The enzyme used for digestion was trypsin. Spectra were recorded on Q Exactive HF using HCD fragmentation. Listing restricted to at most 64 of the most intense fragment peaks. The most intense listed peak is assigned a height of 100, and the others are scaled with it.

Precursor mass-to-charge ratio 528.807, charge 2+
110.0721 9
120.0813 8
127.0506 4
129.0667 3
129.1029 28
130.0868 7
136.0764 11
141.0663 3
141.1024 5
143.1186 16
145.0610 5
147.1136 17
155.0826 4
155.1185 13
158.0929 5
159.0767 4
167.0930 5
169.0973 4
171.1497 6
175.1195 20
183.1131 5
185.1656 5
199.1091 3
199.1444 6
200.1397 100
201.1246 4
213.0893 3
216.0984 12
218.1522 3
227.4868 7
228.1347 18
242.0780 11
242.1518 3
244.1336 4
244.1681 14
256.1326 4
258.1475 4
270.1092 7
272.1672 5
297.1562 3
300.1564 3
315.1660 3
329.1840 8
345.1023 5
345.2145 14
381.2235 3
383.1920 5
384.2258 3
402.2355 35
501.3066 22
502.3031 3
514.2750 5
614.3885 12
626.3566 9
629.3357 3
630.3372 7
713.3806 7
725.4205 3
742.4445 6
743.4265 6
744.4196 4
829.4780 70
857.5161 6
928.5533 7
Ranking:
  [Carbamidomethyl]-AVSQIVGPTK (confidence 80%)
  something unlisted (confidence 20%)
Precursor neutral mass: 1055.599 Da
Annotation:
y1	147.1136
y3	345.2145
y4	402.2355
y5	501.3066
y6	614.3885
y7	742.4445
y8	829.4780
y9	928.5533
b1	129.0667
b2	228.1347
b3	315.1660
y1-H2O	129.1029
y1-NH3	130.0868
y4-H2O	384.2258
y5-H2O 2+	242.1518
y7-NH3	725.4205
b3-H2O	297.1562
a2	200.1397
internal-GP	155.0826
internal-PT	199.1091
internal-SQ	216.0984
internal-SQI	329.1840